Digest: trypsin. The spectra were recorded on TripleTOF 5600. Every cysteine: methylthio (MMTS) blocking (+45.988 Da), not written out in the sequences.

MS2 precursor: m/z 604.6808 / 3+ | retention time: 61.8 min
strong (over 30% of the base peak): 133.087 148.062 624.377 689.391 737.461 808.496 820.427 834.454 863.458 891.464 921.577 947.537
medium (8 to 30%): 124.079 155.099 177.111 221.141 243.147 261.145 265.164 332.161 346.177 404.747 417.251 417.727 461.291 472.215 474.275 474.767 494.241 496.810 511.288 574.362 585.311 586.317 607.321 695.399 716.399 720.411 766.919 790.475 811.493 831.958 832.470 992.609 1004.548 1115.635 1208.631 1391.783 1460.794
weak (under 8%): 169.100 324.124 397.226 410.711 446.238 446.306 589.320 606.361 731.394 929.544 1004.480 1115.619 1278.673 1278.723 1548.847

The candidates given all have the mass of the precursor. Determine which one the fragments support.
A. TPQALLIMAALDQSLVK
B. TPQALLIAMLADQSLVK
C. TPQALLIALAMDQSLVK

The answer is C. The number of matched b and y ions is 6 for A, 8 for B and 14 for C.

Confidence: 99%
What each peak is: y_7^2 (410.711); y_8^2 (446.238); y_4 (446.306); b_5 (511.288); y_5 (574.362); y_11-NH3^2 (586.317); b_6-H2O (606.361); b_6 (624.377); y_6 (689.391); b_7 (737.461); b_8-H2O (790.475); b_8 (808.496); y_7 (820.427); y_8 (891.464); b_9 (921.577); b_10 (992.609); y_9 (1004.548); b_15-H2O (1548.847)